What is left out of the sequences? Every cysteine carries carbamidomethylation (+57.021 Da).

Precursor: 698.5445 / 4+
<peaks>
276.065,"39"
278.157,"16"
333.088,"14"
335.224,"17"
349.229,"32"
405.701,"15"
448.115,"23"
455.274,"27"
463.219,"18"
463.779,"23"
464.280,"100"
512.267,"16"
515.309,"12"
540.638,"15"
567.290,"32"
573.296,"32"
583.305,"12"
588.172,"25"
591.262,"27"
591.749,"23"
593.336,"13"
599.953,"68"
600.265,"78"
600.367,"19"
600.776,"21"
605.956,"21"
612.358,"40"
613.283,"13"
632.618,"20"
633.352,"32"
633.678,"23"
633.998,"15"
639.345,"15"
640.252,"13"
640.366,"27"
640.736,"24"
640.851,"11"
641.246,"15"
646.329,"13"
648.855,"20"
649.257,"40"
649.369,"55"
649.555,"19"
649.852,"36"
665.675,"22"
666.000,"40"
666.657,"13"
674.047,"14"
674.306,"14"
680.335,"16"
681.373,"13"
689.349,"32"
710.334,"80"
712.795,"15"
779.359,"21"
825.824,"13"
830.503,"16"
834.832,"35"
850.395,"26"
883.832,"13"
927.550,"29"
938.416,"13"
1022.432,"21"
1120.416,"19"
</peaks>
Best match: DR[Label:13C(6)]PHAS[Phospho]GTDGDES[Phospho]EEDPPEHK[Label:2H(4)]PSK[Label:2H(4)], low, 60% / DR[Label:13C(6)]PHASGT[Phospho]DGDES[Phospho]EEDPPEHK[Label:2H(4)]PSK[Label:2H(4)], very low, 25%
Localization is not certain.
From protein: Trimethylguanosine synthase (TGS1, Q96RS0)
Protein positions: 400-423
Species: Homo sapiens
Measured neutral mass: 2790.149 Da
Fragment ions for the first candidate:
mz,ion
335.22,y_3
830.50,y_7
927.55,y_8
464.28,y_8^2+
278.16,b_2
512.27,b_4
583.31,b_5
455.27,y_8-H2O^2+
405.70,b_8-H3PO4^2+
463.22,b_9-H3PO4^2+
674.05,p-H3PO4^4+

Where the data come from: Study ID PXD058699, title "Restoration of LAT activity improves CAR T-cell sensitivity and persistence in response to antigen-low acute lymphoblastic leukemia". The biological source of the sample is Homo sapiens. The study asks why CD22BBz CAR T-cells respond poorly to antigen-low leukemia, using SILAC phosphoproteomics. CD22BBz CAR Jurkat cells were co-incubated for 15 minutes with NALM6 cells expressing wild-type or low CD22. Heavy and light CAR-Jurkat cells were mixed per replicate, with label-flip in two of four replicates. Recorded for this sample: strain: Jurkat (CD22BBz CAR clone) co-incubated with NALM6; material: cells; time: 15 min co-incubation; extract: phosphopeptides (TiO2 and Fe-NTA enrichment); fraction: high pH fraction 11. Proteolytic enzyme: trypsin. Data were collected with HCD fragmentation on Q Exactive HF-X.